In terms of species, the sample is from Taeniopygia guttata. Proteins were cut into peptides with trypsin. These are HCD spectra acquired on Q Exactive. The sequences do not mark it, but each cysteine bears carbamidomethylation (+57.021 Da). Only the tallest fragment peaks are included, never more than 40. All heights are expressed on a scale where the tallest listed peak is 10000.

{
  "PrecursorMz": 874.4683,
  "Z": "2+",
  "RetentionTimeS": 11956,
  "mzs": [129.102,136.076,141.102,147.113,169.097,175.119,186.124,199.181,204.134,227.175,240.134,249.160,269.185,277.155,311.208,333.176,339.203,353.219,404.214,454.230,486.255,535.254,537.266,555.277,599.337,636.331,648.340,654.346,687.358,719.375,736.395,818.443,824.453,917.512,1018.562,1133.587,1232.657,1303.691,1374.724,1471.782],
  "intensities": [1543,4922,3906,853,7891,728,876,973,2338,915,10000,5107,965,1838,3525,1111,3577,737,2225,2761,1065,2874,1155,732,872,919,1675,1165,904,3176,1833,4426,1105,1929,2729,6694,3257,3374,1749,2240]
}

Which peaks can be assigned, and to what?
147.113 -> y1; 204.134 -> y2; 333.176 -> y3; 404.214 -> y4; 535.254 -> y5; 648.340 -> y6; 719.375 -> y7; 818.443 -> y8; 917.512 -> y9; 1018.562 -> y10; 1133.587 -> y11; 1232.657 -> y12; 1303.691 -> y13; 1374.724 -> y14; 1471.782 -> y15; 736.395 -> y15++; 277.155 -> b2; 129.102 -> y1-H2O; 186.124 -> y2-H2O; 249.160 -> a2; 141.102 -> int. PA-CO; 169.097 -> int. PA; 240.134 -> int. PAA; 339.203 -> int. PAAV; 454.230 -> int. PAAVD; 555.277 -> int. PAAVDT; 136.076 -> imm Y

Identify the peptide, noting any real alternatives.
LYPAAVDTVVAIMAEGK, confident, 99%

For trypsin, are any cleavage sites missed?
None were missed.

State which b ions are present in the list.
b2.

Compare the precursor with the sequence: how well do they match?
m/z (calc) = 874.4686; error = -0.3 ppm.